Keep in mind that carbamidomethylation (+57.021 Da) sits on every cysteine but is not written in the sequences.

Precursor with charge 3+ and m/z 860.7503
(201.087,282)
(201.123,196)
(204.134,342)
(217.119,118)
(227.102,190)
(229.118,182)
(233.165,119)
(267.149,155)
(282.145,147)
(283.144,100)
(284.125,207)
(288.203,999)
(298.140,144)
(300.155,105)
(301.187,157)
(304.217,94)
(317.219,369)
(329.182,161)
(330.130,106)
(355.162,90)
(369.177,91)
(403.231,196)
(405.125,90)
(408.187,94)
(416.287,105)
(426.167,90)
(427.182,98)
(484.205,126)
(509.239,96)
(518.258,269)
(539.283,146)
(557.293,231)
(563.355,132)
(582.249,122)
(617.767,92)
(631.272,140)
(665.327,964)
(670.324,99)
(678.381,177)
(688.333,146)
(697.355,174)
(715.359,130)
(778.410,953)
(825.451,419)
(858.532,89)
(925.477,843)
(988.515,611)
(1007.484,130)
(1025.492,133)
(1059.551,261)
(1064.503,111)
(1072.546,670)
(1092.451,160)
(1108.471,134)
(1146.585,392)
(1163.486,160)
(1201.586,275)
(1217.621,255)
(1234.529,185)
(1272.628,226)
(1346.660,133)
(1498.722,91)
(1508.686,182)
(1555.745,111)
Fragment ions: 288.203 = y2, 403.231 = y3, 518.258 = y4, 665.327 = y5, 778.410 = y6, 925.477 = y7, 1072.546 = y8, 1201.586 = y9, 1272.628 = y10, 1498.722 = y12, 1555.745 = y13, 329.182 = b4, 715.359 = b8, 1025.492 = b10, 1508.686 = b15, 697.355 = b8-18, 1007.484 = b10-18, 1064.503 = b11-18, 301.187 = a4, 201.087 = EA internal, 201.123 = TV internal, 227.102 = PE internal, 284.125 = GPE internal, 298.140 = PEA internal, 330.130 = EAE internal, 355.162 = GPEA internal, 427.182 = PEAE internal
Call: GTGIADTVYFGPEAEFFLFDDIR - 99%
Explained intensity: 55%
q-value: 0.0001
From protein: Glutamine synthetase (glnA, P77961)
Protein positions: 120-142
Organism: Synechocystis sp.
Neutral mass: 2579.229 Da
Looks chimeric with: EVASGLMSSDDAAEASAYFDFVIGK [z=3] - 204.134 = y2, 229.118 = b2, 300.155 = b3, 317.219 = y3, 416.287 = y4, 557.293 = b6, 563.355 = y5, 678.381 = y6, 688.333 = b7, 825.451 = y7, 988.515 = y8, 1059.551 = y9, 1092.451 = b11, 1146.585 = y10, 1163.486 = b12, 1217.621 = y11, 1234.529 = b13, 1346.660 = y12

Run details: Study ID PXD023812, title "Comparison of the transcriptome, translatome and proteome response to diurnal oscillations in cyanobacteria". Sample: Synechocystis sp. PCC 6803 substr. GT-I. The sample: strain: PCC 6803 substrain GT-I; material: cells; medium: BG-11; setting: turbidostat photobioreactor, artificial day-night light regime, 7% CO2. Digest: trypsin. Instrument: Q Exactive HF; fragmentation: HCD.